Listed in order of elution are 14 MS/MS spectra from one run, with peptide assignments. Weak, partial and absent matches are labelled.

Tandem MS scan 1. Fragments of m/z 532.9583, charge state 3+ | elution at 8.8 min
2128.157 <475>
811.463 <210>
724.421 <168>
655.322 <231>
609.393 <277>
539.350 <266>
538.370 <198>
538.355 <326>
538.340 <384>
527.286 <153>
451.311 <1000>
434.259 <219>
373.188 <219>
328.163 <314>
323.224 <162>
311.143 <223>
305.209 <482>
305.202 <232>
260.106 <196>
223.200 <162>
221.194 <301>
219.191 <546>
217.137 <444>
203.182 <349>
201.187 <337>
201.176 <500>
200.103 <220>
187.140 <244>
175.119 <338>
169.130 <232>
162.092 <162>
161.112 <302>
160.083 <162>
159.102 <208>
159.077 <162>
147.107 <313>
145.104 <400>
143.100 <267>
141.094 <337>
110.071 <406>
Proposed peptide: IMQAQTLSDASK[iTRAQ8plex]
Confidence in the match: 75%
Identified fragments: 217.137 a2 | 305.202 y3^2 | 328.163 int(QAQ) | 373.188 b3 | 451.311 y1 | 527.286 parent-NH3^3 | 538.355 y2 | 609.393 y3 | 655.322 b6-H2O | 724.421 y4 | 811.463 y5

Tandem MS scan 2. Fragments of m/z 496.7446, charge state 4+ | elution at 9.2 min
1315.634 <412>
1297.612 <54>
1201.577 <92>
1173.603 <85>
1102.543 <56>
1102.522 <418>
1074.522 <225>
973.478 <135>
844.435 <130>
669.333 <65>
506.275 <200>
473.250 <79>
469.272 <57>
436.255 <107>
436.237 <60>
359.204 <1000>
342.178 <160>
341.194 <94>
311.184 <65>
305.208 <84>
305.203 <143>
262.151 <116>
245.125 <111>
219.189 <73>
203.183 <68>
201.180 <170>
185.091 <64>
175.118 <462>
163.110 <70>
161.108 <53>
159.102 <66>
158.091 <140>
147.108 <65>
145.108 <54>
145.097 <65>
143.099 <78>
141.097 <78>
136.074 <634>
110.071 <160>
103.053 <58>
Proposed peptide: [iTRAQ8plex]-MHRDEEVNYFPSR
Confidence in the match: 99%
Modifications: an iTRAQ 8-plex tag on the N-terminus
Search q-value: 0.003
Peptide ends: one end was not made by the enzyme
Identified fragments: 110.071 imm H | 136.074 imm Y | 158.091 y1-NH3 | 175.118 y1 | 185.091 int(PS) | 245.125 y2-NH3 | 262.151 y2 | 341.194 y3-H2O | 342.178 y3-NH3 | 359.204 y3 | 436.255 b1 | 506.275 y4 | 669.333 y5 | 844.435 b4 | 973.478 b5 | 1074.522 a6 | 1102.522 b6 | 1173.603 a7 | 1201.577 b7 | 1297.612 b8-H2O | 1315.634 b8

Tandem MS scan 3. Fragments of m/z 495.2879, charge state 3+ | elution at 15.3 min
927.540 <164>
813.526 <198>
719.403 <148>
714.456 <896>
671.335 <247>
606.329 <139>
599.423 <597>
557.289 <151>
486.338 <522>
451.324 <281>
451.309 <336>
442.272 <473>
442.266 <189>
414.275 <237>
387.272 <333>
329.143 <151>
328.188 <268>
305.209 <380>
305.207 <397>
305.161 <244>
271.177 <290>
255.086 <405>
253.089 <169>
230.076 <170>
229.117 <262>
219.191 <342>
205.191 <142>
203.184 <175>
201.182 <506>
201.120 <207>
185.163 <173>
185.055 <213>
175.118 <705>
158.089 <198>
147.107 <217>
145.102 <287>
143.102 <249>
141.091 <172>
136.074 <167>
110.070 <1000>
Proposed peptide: [iTRAQ8plex]-HN[Deamidated]NVDIVVIR
Confidence in the match: 80%
Runners-up: [iTRAQ8plex]-HNN[Deamidated]VDIVVIR (prob. 20%)
Positional isomers that this scan does not fully resolve.
Identified fragments, assuming the first: 110.070 imm H | 175.118 y1 | 229.117 int(DI) | 230.076 int(N[Deamidated]N) | 271.177 y2-NH3 | 328.188 int(VDI) | 329.143 int(N[Deamidated]NV) | 387.272 y3 | 414.275 a1 | 442.272 b1 | 486.338 y4 | 557.289 b2 | 599.423 y5 | 671.335 b3 | 714.456 y6 | 813.526 y7

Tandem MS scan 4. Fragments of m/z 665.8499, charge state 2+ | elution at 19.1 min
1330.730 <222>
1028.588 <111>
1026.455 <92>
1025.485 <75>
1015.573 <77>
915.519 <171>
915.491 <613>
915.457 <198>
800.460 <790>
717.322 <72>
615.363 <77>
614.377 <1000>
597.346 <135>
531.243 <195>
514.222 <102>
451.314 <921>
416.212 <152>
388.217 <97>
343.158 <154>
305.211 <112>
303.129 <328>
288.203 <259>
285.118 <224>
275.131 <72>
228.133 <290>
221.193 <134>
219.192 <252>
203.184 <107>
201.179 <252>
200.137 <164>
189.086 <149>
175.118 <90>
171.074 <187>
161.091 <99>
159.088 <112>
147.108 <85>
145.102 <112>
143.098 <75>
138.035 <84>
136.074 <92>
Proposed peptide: STNLDWYK[iTRAQ8plex]
Confidence in the match: 99%
Modifications: an iTRAQ 8-plex tag on K8
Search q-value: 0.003
Identified fragments: 136.074 imm Y | 161.091 a2 | 171.074 b2-H2O | 189.086 b2 | 228.133 int(NL) | 275.131 a3 | 285.118 b3-H2O | 303.129 b3 | 305.211 tag ion | 343.158 int(NLD) | 388.217 a4 | 416.212 b4 | 451.314 y1 | 514.222 b5-NH3 | 531.243 b5 | 597.346 y2-NH3 | 614.377 y2 | 717.322 b6 | 800.460 y3 | 915.491 y4 | 1028.588 y5

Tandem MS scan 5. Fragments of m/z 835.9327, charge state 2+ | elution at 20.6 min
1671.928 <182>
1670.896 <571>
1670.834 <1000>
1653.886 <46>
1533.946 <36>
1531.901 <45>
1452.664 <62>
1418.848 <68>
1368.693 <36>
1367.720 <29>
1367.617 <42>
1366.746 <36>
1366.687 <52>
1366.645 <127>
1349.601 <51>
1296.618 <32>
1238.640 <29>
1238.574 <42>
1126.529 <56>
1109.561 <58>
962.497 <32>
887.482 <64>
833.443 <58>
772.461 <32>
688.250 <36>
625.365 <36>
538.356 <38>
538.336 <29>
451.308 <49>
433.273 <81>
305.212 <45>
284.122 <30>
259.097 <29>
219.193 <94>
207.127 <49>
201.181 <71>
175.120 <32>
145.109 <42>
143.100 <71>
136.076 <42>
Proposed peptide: [iTRAQ8plex]-QEFEC[Carbamidomethyl]AGVALSR
Confidence in the match: 80%
Identified fragments: 175.120 y1 | 305.212 tag ion | 433.273 b1 | 833.443 y8 | 962.497 y9 | 1109.561 y10 | 1126.529 b7 | 1238.574 y11 | 1296.618 b9

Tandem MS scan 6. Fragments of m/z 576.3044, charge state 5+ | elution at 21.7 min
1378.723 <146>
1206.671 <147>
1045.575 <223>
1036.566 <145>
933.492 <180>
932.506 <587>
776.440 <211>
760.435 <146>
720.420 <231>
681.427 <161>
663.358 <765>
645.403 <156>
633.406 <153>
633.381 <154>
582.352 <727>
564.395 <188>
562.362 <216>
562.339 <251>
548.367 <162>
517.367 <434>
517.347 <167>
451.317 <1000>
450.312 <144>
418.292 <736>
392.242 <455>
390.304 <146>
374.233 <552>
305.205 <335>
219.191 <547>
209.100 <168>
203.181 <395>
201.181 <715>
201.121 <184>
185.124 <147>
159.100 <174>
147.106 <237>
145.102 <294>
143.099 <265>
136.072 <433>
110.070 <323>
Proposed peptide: [iTRAQ8plex]-SLGALAMVHAEN[Deamidated]GDAVDEGQK[iTRAQ8plex]R
Confidence in the match: 60%
Runners-up: [iTRAQ8plex]-SLGALAMVHAENGDAVDEGQK[iTRAQ8plex]R via the M+1 peak (prob. 5%)
The extra dalton could be deamidation or an isotope peak.
Identified fragments, assuming the first: 110.070 imm H | 392.242 b1 | 562.339 b3 | 633.381 b4 | 1036.566 y6 | 1206.671 y8 | 1378.723 y10

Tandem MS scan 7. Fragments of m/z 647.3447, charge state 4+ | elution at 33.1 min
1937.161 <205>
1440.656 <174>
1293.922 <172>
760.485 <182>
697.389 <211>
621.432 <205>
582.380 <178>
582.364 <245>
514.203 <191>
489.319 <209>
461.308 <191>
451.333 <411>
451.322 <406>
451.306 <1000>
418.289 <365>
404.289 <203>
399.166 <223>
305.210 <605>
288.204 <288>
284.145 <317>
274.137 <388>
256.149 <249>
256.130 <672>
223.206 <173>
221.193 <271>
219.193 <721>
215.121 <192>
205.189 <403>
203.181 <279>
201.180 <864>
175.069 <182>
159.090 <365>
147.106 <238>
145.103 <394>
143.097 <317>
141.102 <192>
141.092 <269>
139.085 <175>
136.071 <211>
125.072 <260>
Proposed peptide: SSVLLDVK[iTRAQ8plex]PWDDETDMK[iTRAQ8plex]
Confidence in the match: 90%
Modifications: an iTRAQ 8-plex tag on K8 and an iTRAQ 8-plex tag on K17
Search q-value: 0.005
Identified fragments: 159.090 imm W | 175.069 b2 | 256.130 b3-H2O | 274.137 b3 | 399.166 int(PWD) | 451.322 y1 | 582.364 y2 | 697.389 y3 | 760.485 int(LDVK[iTRAQ8plex]) | 1440.656 y9

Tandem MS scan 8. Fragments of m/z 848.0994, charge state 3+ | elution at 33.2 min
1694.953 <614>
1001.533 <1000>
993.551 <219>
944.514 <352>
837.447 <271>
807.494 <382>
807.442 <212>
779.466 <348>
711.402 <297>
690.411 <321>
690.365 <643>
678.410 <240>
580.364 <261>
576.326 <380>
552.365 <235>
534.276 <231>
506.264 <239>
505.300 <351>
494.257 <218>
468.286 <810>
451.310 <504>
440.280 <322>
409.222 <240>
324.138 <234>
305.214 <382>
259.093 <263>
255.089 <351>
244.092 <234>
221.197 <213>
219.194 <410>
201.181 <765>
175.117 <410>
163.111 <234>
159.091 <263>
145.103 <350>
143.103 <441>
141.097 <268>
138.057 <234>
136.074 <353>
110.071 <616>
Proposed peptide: [iTRAQ8plex]-YPIEHGIVSNWDDMEK[iTRAQ8plex] via the M+1 peak
Confidence in the match: 60%
Runners-up: [iTRAQ8plex]-YPIEHGIVSN[Deamidated]WDDMEK[iTRAQ8plex] (prob. 20%)
The extra dalton could be deamidation or an isotope peak.
Identified fragments, assuming the first: 110.071 imm H | 136.074 imm Y | 159.091 imm W | 305.214 tag ion | 440.280 a1 | 451.310 y1 | 580.364 y2 | 678.410 b3 | 711.402 y3 | 807.442 b4 | 944.514 b5 | 1001.533 b6

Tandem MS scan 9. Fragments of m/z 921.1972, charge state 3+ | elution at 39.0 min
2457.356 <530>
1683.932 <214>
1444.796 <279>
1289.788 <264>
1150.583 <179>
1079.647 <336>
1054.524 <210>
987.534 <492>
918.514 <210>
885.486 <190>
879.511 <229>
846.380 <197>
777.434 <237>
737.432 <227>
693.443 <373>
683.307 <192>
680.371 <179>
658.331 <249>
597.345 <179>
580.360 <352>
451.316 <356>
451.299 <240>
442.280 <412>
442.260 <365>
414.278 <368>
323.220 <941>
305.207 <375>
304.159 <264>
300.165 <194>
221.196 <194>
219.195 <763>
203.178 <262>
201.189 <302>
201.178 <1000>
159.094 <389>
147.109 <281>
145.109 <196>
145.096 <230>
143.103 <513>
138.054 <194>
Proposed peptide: [iTRAQ8plex]-HVVFGQVVEGLDVVREIEK[iTRAQ8plex] via the M+1 peak
Confidence in the match: 20%
Runners-up: [iTRAQ8plex]-HVVFGQ[Deamidated]VVEGLDVVREIEK[iTRAQ8plex] (prob. 15%); [iTRAQ8plex]-HVVFGQVVEGLDVVR[Deamidated]EIEK[iTRAQ8plex] (prob. 5%)
Identified fragments, assuming the first: 414.278 a1 | 451.316 y1 | 580.360 y2 | 693.443 y3 | 1683.932 b13

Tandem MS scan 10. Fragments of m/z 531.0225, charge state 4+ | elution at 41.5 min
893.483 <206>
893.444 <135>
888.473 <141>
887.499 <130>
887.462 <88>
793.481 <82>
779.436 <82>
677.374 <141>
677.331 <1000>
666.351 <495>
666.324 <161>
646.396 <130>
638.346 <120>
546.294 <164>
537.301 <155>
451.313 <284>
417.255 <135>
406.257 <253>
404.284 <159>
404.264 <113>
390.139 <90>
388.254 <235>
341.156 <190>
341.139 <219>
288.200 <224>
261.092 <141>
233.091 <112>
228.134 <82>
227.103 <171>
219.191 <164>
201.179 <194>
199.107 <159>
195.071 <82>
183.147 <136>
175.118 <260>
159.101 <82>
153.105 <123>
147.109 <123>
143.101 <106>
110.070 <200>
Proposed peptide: [iTRAQ8plex]-TMEINPENPIMEELR via the M+1 peak
Confidence in the match: 85%
Runners-up: [iTRAQ8plex]-TMEINPEN[Deamidated]PIMEELR (prob. 10%)
The extra dalton could be deamidation or an isotope peak.
Modifications: an iTRAQ 8-plex tag on the N-terminus
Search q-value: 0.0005
Identified fragments, assuming the first: 175.118 y1 | 199.107 int(PE-CO) | 227.103 int(PE) | 228.134 int(IN) | 261.092 int(ME) | 288.200 y2 | 406.257 b1 | 537.301 b2 | 546.294 y4 | 638.346 a3 | 666.351 b3 | 677.331 y5 | 779.436 b4 | 887.462 y7 | 888.473 y7 iso1 | 893.483 b5

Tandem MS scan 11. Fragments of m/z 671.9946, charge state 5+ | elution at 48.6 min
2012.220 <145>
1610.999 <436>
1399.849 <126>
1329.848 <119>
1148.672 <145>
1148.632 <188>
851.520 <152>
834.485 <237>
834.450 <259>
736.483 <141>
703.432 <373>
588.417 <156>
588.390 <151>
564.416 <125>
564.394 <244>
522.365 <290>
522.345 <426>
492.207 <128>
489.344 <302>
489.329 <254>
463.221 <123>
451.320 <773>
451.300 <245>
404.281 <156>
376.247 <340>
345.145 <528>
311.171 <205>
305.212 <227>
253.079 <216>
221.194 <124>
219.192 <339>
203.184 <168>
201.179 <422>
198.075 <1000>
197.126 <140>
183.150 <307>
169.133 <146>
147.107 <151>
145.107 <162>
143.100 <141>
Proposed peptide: [iTRAQ8plex]-ALVN[Deamidated]MISNPVNSTVPIAAEVFK[iTRAQ8plex]K[iTRAQ8plex]
Confidence in the match: 90%
Modifications: an iTRAQ 8-plex tag on the N-terminus, deamidation on N4, an iTRAQ 8-plex tag on K22 and an iTRAQ 8-plex tag on K23
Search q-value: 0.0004
Identified fragments: 305.212 tag ion | 311.171 int(NPV) | 376.247 b1 | 451.320 y1 | 489.329 b2 | 703.432 b4 | 834.485 b5 | 1148.632 b8 | 1329.848 y6 | 1610.999 y9 | 2012.220 y13

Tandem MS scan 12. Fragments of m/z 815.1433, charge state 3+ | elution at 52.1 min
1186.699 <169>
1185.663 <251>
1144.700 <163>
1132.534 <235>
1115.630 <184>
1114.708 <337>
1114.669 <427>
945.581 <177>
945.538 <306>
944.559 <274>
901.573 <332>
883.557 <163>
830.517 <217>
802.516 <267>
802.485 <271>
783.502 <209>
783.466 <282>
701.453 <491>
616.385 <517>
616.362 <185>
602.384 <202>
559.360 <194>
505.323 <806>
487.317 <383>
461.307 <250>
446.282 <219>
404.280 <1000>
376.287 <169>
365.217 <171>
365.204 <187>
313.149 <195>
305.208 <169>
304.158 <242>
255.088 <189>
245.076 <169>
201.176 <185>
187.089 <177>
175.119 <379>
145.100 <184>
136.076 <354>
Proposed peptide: [iTRAQ8plex]-VTPVTVNELAGLNTLGISLAR via the M+1 peak
Confidence in the match: 45%
Runners-up: [iTRAQ8plex]-VTPVTVNELAGLN[Deamidated]TLGISLAR (prob. 20%); [iTRAQ8plex]-VTPVTVN[Deamidated]ELAGLNTLGISLAR (prob. 15%)
Identified fragments, assuming the first: 175.119 y1 | 376.287 a1 | 404.280 b1 | 446.282 y4 | 487.317 b2-H2O | 505.323 b2 | 559.360 y5 | 602.384 b3 | 616.385 y6 | 701.453 b4 | 802.485 b5 | 830.517 y8 | 883.557 b6-H2O | 901.573 b6 | 944.559 y9 | 1114.669 y11

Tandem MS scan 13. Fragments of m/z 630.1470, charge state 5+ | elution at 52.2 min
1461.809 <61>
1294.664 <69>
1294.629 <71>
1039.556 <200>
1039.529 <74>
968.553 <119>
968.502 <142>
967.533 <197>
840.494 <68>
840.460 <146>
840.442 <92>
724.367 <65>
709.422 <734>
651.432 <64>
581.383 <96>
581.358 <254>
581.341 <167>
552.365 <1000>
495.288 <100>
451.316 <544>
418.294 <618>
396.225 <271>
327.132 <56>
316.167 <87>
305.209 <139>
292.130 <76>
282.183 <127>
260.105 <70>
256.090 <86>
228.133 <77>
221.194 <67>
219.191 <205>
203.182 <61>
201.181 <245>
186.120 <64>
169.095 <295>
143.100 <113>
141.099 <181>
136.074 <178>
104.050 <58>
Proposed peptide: [iTRAQ8plex]-LYQMQAN[Deamidated]GTLLFPAINVNDSVTK[iTRAQ8plex]
Confidence in the match: 85%
Runners-up: [iTRAQ8plex]-LYQMQANGTLLFPAINVNDSVTK[iTRAQ8plex] via the M+1 peak (prob. 10%)
The extra dalton could be deamidation or an isotope peak.
Modifications: an iTRAQ 8-plex tag on the N-terminus, deamidation on N7 and an iTRAQ 8-plex tag on K23
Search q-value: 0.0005
Identified fragments, assuming the first: 104.050 imm M | 136.074 imm Y | 169.095 int(PA) | 228.133 int(IN) | 260.105 int(QM) | 292.130 int(YQ) | 316.167 int(FPA) | 396.225 int(PAIN) | 418.294 b1 | 451.316 y1 | 495.288 int(PAINV) | 552.365 y2 | 581.358 b2 | 651.432 y3 | 709.422 b3 | 840.460 b4 | 967.533 y6 | 968.502 b5 | 968.553 y15^2 | 1039.556 b6 | 1294.629 b9-H2O | 1461.809 y11

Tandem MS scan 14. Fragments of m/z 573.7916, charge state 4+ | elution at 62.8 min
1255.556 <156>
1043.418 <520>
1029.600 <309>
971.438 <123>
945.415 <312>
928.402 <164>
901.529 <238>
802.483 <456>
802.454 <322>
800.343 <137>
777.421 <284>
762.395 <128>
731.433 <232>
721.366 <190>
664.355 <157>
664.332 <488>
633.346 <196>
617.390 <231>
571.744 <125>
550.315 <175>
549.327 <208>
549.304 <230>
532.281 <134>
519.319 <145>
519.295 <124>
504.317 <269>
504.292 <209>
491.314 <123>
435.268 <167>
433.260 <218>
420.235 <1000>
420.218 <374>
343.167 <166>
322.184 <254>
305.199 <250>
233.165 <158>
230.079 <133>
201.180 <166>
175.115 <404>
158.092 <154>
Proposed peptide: [iTRAQ8plex]-DDNEQDVLLFIDNIFR with a sodium ion in place of a proton (+21.982 Da); the site is not settled
Confidence in the match: 90%
Identified fragments: 158.092 y1-NH3 | 175.115 y1 | 322.184 y2 | 420.235 b1 | 435.268 y3 | 519.295 y8^2 | 532.281 y4-NH3 | 549.304 y4 | 664.332 y5 | 777.421 y6 | 800.343 b4 | 928.402 b5 | 1043.418 b6 | 1255.556 b8

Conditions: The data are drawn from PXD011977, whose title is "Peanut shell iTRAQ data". The sample originates from Arachis hypogaea. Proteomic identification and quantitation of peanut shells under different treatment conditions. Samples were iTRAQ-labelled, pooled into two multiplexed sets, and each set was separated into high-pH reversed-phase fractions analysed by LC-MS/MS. Conditions of this sample: run type: fraction series; material: shell; extract: high-pH reversed-phase peptide fraction; itraq channels: mixed treatment conditions. Protease: trypsin. Instrument: TripleTOF 5600.